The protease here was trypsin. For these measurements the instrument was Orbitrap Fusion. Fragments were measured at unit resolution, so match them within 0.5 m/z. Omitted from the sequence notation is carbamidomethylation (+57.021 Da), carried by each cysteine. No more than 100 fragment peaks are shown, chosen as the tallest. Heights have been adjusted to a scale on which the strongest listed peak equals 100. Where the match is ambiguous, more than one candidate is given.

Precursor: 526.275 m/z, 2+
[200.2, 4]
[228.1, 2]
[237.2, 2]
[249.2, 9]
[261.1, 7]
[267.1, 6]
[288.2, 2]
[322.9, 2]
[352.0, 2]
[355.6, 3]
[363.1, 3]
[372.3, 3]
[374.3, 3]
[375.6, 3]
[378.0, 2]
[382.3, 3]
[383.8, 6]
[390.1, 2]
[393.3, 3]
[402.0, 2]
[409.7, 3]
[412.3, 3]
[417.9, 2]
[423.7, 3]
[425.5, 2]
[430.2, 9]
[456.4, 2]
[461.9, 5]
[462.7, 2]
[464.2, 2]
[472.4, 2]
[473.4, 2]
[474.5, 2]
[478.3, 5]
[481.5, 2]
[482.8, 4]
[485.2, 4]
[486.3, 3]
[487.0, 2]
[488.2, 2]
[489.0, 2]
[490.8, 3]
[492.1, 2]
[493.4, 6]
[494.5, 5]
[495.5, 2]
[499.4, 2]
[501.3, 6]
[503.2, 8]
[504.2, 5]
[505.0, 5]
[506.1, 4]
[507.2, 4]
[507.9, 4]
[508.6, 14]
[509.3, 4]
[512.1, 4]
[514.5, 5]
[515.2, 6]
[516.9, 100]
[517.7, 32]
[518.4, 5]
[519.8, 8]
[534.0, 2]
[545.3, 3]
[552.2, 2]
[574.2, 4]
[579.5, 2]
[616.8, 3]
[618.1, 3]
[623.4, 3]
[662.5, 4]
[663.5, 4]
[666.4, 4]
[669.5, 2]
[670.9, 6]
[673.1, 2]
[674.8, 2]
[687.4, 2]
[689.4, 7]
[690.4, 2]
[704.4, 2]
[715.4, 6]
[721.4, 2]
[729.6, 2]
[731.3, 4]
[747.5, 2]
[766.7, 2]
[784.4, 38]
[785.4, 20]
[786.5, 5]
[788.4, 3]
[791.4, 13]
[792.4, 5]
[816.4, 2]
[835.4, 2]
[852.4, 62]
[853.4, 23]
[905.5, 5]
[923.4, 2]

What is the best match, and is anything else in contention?
1) AKYDALENK, very high

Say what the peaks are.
{"y2": 261.1, "y3": 390.1, "y4": 503.2, "y5": 574.2, "y6": 689.4, "y7": 852.4, "b2": 200.2, "b4": 478.3, "b7": 791.4, "b8": 905.5, "y4-H2O": 485.2, "prec-H2O++": 516.9, "y6 isotope": 690.4, "b7 isotope": 792.4, "y7 isotope": 853.4}

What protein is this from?
Cyanobacterial aminoacyl-tRNA synthetase CAAD domain-containing protein (KP509_05G101400, A0A8T2UPC5), residues 146 to 154; it is shared, with other genes numbering 3.

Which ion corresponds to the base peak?
Peak m/z 516.9 -> prec-H2O++: the whole peptide after loss of water.

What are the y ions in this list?
y2, y3, y4, y5, y6 and y7.